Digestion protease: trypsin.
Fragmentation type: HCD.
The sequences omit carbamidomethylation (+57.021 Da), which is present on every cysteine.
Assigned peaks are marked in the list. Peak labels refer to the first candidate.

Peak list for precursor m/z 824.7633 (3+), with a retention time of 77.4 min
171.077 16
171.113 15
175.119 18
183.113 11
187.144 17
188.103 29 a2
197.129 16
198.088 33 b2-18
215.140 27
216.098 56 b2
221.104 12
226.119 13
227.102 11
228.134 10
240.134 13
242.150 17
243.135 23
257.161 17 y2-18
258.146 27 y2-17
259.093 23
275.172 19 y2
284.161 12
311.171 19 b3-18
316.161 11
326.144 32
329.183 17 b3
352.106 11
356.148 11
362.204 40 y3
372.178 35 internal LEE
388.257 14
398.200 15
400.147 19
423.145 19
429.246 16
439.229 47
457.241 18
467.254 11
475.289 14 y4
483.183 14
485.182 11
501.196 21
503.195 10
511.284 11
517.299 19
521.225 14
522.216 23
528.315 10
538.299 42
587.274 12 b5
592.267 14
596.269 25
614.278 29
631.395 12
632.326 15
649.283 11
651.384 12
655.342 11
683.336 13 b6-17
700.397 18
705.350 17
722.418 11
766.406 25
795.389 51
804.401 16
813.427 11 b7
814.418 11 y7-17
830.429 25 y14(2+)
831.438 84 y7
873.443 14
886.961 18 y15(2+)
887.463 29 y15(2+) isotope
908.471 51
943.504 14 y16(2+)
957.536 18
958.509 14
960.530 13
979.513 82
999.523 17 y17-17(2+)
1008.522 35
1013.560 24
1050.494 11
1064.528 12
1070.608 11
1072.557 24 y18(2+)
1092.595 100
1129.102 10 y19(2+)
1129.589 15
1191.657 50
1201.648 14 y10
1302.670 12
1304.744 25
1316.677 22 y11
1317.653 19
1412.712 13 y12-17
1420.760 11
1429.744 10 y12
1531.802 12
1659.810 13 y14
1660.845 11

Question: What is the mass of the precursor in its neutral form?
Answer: The m/z less the proton mass (1.00728), all multiplied by 3, is 2471.268 Da.

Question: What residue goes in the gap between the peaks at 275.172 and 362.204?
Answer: Peak-to-peak difference 87.032; matches serine (S), residue mass 87.032.

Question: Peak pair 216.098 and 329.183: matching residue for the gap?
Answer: A difference of 113.085 is observed; it matches leucine or isoleucine (L/I), residue mass 113.084.

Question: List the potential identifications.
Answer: NTLEELLETIDQNKPQMISQK, probability 99%
Probably mixed in: GTGGALVLAIYDEIQK/2 at m/z 824.45, with y3 388.257, b6 457.241, y4 517.299, y5 632.326, y6 795.389, y7 908.471, y8 979.513, y9 1092.595, y10 1191.657, y11 1304.744